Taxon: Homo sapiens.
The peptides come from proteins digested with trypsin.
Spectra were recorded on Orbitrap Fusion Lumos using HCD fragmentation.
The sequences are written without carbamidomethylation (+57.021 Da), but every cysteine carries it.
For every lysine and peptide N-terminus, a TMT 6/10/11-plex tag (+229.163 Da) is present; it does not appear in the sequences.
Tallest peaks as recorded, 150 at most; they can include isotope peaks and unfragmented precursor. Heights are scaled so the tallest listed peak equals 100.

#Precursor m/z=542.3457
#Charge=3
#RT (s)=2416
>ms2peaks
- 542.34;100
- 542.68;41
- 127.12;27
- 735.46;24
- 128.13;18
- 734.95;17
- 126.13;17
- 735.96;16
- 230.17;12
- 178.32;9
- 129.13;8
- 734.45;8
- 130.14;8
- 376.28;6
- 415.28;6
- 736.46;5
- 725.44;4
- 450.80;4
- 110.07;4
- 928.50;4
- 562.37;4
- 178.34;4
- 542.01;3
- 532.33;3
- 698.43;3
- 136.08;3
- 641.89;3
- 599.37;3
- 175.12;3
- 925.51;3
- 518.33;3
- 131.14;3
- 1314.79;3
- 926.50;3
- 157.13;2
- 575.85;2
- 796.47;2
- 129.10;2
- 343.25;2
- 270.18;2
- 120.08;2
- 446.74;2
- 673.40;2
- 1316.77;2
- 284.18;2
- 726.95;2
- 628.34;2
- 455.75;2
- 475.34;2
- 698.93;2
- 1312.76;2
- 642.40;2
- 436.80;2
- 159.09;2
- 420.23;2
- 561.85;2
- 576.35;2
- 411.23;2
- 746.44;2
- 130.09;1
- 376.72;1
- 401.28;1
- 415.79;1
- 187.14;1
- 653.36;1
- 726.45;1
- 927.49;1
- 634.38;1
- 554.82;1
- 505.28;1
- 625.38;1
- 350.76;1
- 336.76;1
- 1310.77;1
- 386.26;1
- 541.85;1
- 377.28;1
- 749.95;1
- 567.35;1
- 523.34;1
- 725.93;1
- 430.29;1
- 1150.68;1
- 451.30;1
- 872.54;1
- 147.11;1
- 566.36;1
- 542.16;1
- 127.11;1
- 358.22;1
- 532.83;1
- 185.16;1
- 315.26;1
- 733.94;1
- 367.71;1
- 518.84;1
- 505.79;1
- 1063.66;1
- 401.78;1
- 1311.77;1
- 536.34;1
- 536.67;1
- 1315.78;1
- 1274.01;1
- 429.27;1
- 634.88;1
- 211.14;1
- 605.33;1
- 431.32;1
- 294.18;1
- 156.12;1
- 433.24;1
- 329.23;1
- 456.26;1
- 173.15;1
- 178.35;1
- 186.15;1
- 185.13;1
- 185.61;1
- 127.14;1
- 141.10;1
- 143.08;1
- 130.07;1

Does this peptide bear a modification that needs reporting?
The answer is no.

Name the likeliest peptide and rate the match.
{"LKEAYSVK": "99%"}

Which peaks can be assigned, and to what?
126.13: reporter ion, 127.12: reporter ion, 128.13: reporter ion, 129.13: reporter ion, 130.14: reporter ion, 131.14: reporter ion, 136.08: immonium Y, 230.17: whole tag, 315.26: a1+, 343.25: b1+, 350.76: b2++, 376.28: y1+, 377.28: y1+ 13C, 415.28: b3++, 415.79: b3++ 13C, 450.80: b4++, 451.30: b4++ 13C, 475.34: y2+, 532.33: b5++, 536.34: parent-H2O+++, 536.67: parent-H2O+++ 13C, 542.34: parent+++, 542.68: parent+++ 13C, 562.37: y3+, 575.85: b6++, 576.35: b6++ 13C, 625.38: b7++, 641.89: y7++, 725.44: y4+, 726.45: y4+ 13C, 796.47: y5+, 925.51: y6+, 1063.66: b5+, 1150.68: b6+

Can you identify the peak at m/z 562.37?
The ion observed at m/z 562.37 is y3+. It represents the last 3 residues (SVK), charge 1+.

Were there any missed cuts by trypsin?
1 altogether: after K2.

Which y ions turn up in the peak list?
y1, y2, y3, y4, y5, y6 and y7.

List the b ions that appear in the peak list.
b1, b2, b3, b4, b5, b6 and b7.